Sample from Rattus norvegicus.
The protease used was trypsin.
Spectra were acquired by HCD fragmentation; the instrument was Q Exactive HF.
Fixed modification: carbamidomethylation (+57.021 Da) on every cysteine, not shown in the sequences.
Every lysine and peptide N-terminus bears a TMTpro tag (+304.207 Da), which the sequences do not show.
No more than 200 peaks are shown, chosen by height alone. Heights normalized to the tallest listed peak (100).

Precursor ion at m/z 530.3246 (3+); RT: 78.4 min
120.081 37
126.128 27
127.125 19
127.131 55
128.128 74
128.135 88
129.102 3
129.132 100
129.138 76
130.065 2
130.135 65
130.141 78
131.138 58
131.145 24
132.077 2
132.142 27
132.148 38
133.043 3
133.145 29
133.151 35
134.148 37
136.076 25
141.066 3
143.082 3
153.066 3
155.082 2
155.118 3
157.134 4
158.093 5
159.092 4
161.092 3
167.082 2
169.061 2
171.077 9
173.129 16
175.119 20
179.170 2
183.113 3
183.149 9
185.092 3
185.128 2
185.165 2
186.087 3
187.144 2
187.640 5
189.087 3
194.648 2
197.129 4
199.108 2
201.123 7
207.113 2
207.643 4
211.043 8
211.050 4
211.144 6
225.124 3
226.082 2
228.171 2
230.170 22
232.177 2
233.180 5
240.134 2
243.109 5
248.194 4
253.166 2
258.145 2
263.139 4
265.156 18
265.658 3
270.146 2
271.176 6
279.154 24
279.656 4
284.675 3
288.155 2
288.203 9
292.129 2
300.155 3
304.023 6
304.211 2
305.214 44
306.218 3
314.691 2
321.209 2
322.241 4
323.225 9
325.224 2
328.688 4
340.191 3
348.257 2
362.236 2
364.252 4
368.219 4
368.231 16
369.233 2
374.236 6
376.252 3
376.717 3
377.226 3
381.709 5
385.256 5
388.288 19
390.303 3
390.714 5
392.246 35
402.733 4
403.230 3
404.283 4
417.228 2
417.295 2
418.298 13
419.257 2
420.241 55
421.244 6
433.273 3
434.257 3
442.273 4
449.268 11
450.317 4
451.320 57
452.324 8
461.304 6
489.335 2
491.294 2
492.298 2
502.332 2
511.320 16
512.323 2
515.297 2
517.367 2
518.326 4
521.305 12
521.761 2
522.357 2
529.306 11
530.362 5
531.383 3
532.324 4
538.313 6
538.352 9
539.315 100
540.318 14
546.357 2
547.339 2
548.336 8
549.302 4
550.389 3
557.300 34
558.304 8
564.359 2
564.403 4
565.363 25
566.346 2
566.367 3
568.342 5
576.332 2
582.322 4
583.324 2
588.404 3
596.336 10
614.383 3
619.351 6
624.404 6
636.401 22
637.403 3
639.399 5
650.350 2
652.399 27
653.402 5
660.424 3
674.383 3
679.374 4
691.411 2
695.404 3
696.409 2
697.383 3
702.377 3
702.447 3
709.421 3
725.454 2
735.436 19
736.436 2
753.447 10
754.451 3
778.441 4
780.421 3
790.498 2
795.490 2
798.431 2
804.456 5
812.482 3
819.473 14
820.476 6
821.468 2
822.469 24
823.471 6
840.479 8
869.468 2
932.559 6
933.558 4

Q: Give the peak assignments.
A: 451.320: y1 +K, 565.363: y2 +N, 636.401: y3 +A, 392.246: b1 +S, 539.315: b2 +F, 652.399: b3 +I, 753.447: b4 +T, 840.479: b5 +S, 548.336: y2-NH3, 521.305: b2-H2O, 735.436: b4-H2O, 822.469: b5-H2O, 364.252: a1, 511.320: a2, 624.404: a3, 725.454: a4, 812.482: a5, 120.081: imm(F), 305.214: tag ion, 126.128: reporter, 127.125: reporter, 127.131: reporter, 128.128: reporter, 128.135: reporter, 129.132: reporter, 129.138: reporter, 130.135: reporter, 130.141: reporter, 131.138: reporter, 131.145: reporter, 132.142: reporter, 132.148: reporter, 133.145: reporter, 133.151: reporter, 134.148: reporter, 306.218: tag ion+i, 452.324: y1+i, 512.323: a2+i, 540.318: b2+i, 566.367: y2+i, 637.403: y3+i, 653.402: b3+i, 736.436: b4-H2O+i, 754.451: b4+i, 823.471: b5-H2O+i

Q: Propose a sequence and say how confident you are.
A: SFITSIANK (99%)

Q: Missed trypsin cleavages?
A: No missed cleavages.

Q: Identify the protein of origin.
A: Dihydropyrimidine dehydrogenase [NADP(+)] (Dpyd, O89000), residues 99 to 107.